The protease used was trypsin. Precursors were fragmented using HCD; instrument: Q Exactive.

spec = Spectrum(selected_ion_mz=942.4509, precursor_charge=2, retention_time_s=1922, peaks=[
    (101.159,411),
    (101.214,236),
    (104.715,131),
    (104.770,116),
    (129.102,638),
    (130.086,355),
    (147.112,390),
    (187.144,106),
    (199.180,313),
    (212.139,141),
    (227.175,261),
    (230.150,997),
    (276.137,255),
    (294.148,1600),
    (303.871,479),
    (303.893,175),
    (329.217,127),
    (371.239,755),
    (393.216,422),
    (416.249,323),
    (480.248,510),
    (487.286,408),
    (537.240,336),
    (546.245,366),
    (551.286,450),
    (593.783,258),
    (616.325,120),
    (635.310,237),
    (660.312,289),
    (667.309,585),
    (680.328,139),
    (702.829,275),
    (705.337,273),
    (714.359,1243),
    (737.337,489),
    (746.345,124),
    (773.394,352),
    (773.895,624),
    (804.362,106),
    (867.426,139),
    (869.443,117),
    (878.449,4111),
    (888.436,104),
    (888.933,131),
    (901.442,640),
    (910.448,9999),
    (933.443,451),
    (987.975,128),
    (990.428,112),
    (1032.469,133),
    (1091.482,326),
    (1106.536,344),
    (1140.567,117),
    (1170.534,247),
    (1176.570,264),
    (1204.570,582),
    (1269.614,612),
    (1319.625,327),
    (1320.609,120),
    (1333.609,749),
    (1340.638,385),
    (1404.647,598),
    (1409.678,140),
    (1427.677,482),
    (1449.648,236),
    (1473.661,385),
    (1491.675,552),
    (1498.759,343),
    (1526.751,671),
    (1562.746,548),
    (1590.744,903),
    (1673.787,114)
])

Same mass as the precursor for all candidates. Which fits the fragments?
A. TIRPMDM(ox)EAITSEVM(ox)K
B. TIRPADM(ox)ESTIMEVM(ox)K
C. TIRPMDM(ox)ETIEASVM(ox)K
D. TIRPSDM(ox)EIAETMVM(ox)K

C. b and y ions with a match: 10 for A, 8 for B, 20 for C and 7 for D.

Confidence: 99%
Fragment annotation: y1 at 147.112, y2 at 294.148, y3 at 393.216, y4 at 480.248, y5 at 551.286, y6 at 680.328, y10 at 1170.534, b3 at 371.239, b6 at 714.359, b8 at 990.428, b9 at 1091.482, b9 2+ at 546.245, b10 at 1204.570, b11 at 1333.609, b11 2+ at 667.309, b12 at 1404.647, b12 2+ at 702.829, b13 at 1491.675, b13 2+ at 746.345, b14 at 1590.744, y1-H2O at 129.102, y1-NH3 at 130.086, y2-CH4SO at 230.150, y2-H2O at 276.137, y3-CH4SO at 329.217, y4-CH4SO at 416.249, y5-CH4SO at 487.286, y6-CH4SO at 616.325, y10-CH4SO at 1106.536, y13-CH4SO at 1449.648, b9-H2O 2+ at 537.240, b10-CH4SO at 1140.567, b10-H2O 2+ at 593.783, b11-CH4SO at 1269.614, b13-CH4SO at 1427.677, b13-H2O at 1473.661, b13-H2O 2+ at 737.337, b14-CH4SO at 1526.751, b15-CH4SO at 1673.787, a2 at 187.144, a10 at 1176.570, a14 at 1562.746, p-CH4SO 2+ at 910.448, p-H2O 2+ at 933.443